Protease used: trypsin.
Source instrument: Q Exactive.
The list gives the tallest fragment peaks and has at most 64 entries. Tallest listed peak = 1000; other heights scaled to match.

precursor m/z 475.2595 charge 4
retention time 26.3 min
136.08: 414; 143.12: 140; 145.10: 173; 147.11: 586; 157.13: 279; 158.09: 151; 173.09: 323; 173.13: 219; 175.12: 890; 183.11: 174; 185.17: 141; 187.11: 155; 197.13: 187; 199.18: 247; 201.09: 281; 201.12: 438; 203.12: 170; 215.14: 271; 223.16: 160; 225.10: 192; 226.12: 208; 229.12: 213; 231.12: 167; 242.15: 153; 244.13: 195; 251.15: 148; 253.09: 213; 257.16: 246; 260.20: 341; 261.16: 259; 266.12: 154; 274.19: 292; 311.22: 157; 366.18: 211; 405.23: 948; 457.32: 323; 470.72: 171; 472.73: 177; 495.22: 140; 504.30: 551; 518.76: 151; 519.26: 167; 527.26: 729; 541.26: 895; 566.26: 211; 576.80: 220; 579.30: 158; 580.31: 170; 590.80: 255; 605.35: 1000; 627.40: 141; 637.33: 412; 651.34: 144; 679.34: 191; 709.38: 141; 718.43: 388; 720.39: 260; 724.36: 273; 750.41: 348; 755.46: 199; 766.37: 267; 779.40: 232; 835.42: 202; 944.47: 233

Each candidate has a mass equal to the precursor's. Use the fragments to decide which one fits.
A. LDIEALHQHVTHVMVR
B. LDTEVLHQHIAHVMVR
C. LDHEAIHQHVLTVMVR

LDHEAIHQHVLTVMVR, option C.

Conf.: 0.99
Ions assigned: {"y1": 175.12, "y2": 274.19, "y3": 405.23, "y3++": 203.12, "y4": 504.30, "y5": 605.35, "y6": 718.43, "b2": 229.12, "b3": 366.18, "b4": 495.22, "b5": 566.26, "b6": 679.34, "b8": 944.47, "b8++": 472.73, "b9++": 541.26, "b10++": 590.80, "y1-NH3": 158.09, "y2-NH3": 257.16, "a2": 201.12, "internal EA-CO": 173.09, "internal LT-H2O": 197.13, "internal EA": 201.09, "internal LT": 215.14, "internal IH-CO": 223.16, "internal DH-CO": 225.10, "internal VM": 231.12, "internal IH": 251.15, "internal DH": 253.09, "internal HQ": 266.12}